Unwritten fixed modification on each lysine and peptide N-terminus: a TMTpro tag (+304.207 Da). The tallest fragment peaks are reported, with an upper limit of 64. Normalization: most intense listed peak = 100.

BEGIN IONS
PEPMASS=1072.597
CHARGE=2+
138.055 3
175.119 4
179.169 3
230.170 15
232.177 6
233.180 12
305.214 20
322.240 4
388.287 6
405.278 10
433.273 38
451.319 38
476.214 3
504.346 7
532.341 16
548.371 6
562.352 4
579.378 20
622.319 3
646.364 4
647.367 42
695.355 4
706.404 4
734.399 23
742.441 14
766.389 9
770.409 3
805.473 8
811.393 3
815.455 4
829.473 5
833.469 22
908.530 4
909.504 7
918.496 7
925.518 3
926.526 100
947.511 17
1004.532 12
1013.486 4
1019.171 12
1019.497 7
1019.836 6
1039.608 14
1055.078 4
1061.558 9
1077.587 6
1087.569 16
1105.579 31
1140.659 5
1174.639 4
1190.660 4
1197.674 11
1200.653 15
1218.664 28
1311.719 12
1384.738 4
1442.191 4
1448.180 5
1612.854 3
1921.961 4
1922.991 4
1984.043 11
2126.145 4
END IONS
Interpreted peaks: 451.319 y1; 579.378 y2; 742.441 y3; 829.473 y4; 926.526 y5; 1039.608 y6; 1140.659 y7; 1197.674 y8; 1311.719 y9; 1612.854 y12; 433.273 b1; 532.341 b2; 647.367 b3; 734.399 b4; 833.469 b5; 947.511 b6; 1004.532 b7; 1105.579 b8; 1218.664 b9; 562.352 y2-17; 909.504 y5-17; 815.455 b5-18; 1087.569 b8-18; 1200.653 b9-18; 1384.738 b11-18; 405.278 a1; 504.346 a2; 706.404 a4; 805.473 a5; 1077.587 a8; 476.214 int. PSYQ; 305.214 cleaved tag
ID: QVDSVNGTLPSYQK
Probability: 99%
Modifications: only the fixed ones
Molecular formula: C82[13C]14H156N20[15N]4O30
Share of listed intensity explained: 76%
Cleavages seen: 13 of 13

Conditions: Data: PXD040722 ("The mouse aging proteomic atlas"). The sample was prepared from Mus musculus. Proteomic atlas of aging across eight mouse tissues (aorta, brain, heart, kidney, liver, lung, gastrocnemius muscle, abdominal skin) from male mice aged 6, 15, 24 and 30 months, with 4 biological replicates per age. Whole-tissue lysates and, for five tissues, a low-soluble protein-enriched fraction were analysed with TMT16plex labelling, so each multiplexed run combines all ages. Sample details: strain: C57BL/6J; genotype: wild type; mixed in run: ages 6, 15, 24 and 30 months. Digestion protease: trypsin. Instrument | Orbitrap Fusion Lumos.